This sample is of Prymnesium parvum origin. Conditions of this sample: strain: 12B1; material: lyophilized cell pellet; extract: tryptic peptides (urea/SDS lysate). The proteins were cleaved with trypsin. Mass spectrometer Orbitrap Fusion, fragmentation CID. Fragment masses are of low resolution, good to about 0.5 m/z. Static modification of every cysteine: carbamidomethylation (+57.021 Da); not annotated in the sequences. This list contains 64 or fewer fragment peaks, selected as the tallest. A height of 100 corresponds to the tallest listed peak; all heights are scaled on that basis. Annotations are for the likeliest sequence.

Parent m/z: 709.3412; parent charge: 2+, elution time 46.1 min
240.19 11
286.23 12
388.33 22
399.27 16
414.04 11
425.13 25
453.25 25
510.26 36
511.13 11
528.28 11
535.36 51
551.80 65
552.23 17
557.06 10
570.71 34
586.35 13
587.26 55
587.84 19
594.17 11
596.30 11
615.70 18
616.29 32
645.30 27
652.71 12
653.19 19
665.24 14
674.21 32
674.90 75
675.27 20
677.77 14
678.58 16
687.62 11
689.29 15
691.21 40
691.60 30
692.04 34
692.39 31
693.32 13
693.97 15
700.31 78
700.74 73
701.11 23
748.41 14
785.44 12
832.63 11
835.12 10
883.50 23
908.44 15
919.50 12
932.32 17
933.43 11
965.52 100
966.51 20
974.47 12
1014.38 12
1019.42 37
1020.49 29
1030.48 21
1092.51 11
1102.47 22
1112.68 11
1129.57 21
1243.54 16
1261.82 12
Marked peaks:
y3	388.33
y4	535.36
y6	748.41
y7	908.44
y8	965.52
y9	1102.47
y9^2	551.80
y10^2	587.26
b4	453.25
b5	510.26
b8	883.50
b9	1030.48
b10	1129.57
b11	1243.54
p-18^2	700.31
b5 isotope	511.13
y8 isotope	966.51
Leading candidate: IMAHGCNVFVNR
Est. probability: 99%
Calculated monoisotopic mass: 1416.6755 Da
Error: -5.4 ppm
Share of listed intensity explained: 38%
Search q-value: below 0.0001
Species: Prymnesium parvum
Residues whose order the peaks leave open: I1-M2, N7-V8